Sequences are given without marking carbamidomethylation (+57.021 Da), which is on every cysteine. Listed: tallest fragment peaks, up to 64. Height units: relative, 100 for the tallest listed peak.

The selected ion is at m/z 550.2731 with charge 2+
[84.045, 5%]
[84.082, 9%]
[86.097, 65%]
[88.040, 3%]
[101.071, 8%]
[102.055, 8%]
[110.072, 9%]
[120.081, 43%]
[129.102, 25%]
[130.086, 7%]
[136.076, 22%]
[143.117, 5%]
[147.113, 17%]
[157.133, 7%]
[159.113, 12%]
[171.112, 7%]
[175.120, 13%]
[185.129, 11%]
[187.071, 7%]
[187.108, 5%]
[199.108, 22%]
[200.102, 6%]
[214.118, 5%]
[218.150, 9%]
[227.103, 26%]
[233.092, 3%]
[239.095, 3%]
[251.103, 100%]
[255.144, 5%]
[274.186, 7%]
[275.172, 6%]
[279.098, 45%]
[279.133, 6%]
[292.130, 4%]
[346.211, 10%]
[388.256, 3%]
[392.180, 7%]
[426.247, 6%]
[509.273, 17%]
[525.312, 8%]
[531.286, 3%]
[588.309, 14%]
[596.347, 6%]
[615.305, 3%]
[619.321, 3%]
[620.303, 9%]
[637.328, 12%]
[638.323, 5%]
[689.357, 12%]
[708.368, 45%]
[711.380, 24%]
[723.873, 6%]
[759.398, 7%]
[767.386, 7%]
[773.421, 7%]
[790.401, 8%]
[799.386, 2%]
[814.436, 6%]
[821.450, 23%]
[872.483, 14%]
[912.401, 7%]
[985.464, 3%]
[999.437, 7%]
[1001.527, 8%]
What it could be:
1. DYLAQYGAAK (99%)
Mods: none | Chemical formula: C50H74N12O16 | Monoisotopic mass: 1098.5346 Da | Bonds covered: 7 of 9 | Protein: Electron transfer flavoprotein alpha-subunit (Alpha-ETF) (Electron transfer flavoprotein large subunit) (ETFLS) (FRAAL5877, Q0RDG7)
Peak assignments:
* 147.113 = y1
* 218.150 = y2
* 346.211 = y4
* 509.273 = y5
* 255.144 = y5(2+)
* 637.328 = y6
* 708.368 = y7
* 821.450 = y8
* 279.098 = b2
* 392.180 = b3
* 129.102 = y1-H2O
* 130.086 = y1-NH3
* 620.303 = y6-NH3
* 88.040 = a1
* 251.103 = a2
* 157.133 = int. LA-CO
* 185.129 = int. LA
* 200.102 = int. AQ
* 292.130 = int. QY
* 84.045 = immonium Q-NH3
* 84.082 = immonium K-NH3
* 86.097 = immonium L/I
* 101.071 = immonium Q
* 136.076 = immonium Y

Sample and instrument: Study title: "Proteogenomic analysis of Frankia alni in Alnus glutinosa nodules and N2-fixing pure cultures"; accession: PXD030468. Sample from Frankia alni. Proteogenomic comparison of the nitrogen-fixing actinobacterium Frankia alni in symbiosis (Alnus glutinosa root nodules, 21 days after inoculation) with nitrogen-replete pure cultures grown on propionate and ammonium. Proteins were quantified by spectral counting to find those more or less abundant in nodules. Recorded for this sample: strain: ACN14a. Protein cleavage by trypsin. The mass spectrometer used for acquisition was Q Exactive HF.